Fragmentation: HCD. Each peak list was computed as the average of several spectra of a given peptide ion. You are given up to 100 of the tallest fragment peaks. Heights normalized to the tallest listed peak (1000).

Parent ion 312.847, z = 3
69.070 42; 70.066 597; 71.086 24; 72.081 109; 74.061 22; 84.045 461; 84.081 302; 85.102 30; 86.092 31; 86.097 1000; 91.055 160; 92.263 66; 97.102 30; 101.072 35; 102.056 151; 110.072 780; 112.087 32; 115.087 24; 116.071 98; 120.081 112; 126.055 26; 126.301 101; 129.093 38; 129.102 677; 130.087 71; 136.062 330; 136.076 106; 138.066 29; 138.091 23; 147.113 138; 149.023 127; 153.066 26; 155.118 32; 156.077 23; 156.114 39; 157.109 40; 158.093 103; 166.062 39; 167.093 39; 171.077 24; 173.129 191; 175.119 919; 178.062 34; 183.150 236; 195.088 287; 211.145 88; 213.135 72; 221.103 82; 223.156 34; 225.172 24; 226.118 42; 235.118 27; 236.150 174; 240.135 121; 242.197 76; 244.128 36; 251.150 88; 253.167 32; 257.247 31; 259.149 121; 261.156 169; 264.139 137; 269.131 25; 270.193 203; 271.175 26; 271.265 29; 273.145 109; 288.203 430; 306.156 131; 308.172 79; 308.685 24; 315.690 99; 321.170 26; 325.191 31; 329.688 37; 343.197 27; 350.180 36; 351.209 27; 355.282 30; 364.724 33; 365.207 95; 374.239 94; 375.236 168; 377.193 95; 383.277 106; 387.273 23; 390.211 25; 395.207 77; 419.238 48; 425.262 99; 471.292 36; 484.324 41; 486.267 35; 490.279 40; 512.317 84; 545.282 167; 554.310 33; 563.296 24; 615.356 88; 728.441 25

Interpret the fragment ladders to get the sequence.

The precursor sits at m/z 312.847 with charge 3+, so the neutral mass is 935.519 Da.

The y series goes from the C-terminus, and its starting value is water plus a proton (19.018):
y1 147.113: +128.095 = K
y2 261.156: +114.043 = N
y3 374.239: +113.083 = L/I
y4 471.292: +97.053 = P
From the last y ion up to MH+: 465.23 = unidentified residues

Starting from a proton (1.007), the b series reads from the N-terminus:
b2 195.088: +194.081 = a mass that would fit G + H
b3 308.172: +113.084 = L/I
b4 395.207: +87.035 = S
b6 563.296: +168.089 = a mass that would fit A + P
Gap between the last b ion and the whole peptide (MH+, less water): 355.22 = unidentified residues

Given the precursor mass, the b ion at 395.207 and the y ion at 471.292 break bonds that are 71.03 apart: A

Putting the steps together: [194.081]LSAPLNK. This is not a full sequence. L is written for L/I.

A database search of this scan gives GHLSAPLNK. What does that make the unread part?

194.081: GH, 194.080 by calculation
The peptide's calculated mass is 935.519 Da.

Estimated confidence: 0.99
Peak labels: 70.066: imm P, 74.061: y1^2, 84.081: imm K-NH3, 86.097: imm L/I, 110.072: imm H, 129.102: y1-H2O, 130.087: y1-NH3, 147.113: y1, 167.093: a2, 195.088: b2, 236.150: y4^2, 244.128: y2-NH3, 261.156: y2, 273.145: b6-H2O^2, 308.172: b3, 325.191: PLN internal, 329.688: b7-H2O^2, 374.239: y3, 377.193: b4-H2O, 395.207: b4, 471.292: y4, 545.282: b6-H2O, 563.296: b6